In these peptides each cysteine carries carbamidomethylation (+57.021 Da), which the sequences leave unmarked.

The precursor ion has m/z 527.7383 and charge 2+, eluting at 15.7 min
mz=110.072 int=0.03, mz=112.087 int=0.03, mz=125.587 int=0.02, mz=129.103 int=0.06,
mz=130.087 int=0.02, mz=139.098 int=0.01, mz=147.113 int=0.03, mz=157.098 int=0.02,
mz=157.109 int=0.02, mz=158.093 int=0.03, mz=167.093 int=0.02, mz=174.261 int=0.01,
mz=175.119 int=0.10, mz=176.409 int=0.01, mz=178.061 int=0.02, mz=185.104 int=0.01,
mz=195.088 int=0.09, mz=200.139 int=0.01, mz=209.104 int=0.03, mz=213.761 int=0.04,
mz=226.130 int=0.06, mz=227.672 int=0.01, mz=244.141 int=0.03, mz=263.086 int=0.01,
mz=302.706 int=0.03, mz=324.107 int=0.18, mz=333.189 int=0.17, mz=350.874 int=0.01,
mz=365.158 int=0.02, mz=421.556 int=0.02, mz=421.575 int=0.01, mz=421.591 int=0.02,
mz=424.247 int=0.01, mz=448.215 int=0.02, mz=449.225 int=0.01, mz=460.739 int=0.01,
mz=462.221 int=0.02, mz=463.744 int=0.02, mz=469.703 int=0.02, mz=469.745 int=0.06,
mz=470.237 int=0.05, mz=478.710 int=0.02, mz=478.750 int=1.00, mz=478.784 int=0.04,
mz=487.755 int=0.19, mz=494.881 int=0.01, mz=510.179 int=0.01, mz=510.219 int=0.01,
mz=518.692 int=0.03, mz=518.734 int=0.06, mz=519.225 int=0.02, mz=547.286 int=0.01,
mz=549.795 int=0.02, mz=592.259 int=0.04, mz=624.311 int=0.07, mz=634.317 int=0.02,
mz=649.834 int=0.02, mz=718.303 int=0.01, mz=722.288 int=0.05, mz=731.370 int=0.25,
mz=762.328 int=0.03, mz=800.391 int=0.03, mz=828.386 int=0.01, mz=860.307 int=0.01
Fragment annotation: 112.087 is R-NH3 immonium; 157.109 is y_1-H2O; 158.093 is y_1-NH3; 175.119 is y_1; 226.130 is b_2-H3PO4; 324.107 is b_2; 333.189 is y_3; 448.215 is y_4; 478.750 is precursor-H3PO4^2; 518.734 is precursor-H2O^2; 519.225 is precursor-NH3^2; 547.286 is y_5; 624.311 is b_6-H3PO4; 634.317 is y_6; 722.288 is b_6; 731.370 is y_7; 800.391 is y_8-H3PO4
Assignment: RS(ph)PSVDSAR 0.99
Modifications: phosphorylation on S2; Intensity explained: 62%; Source protein: Splicing regulator ARVCF (ARVCF, O00192); Residues: 342-350; Protein's organism: Homo sapiens

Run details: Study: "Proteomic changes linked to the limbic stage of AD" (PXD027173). Sample organism: Homo sapiens. Protein digestion was performed with trypsin. These are HCD spectra acquired on Q Exactive HF.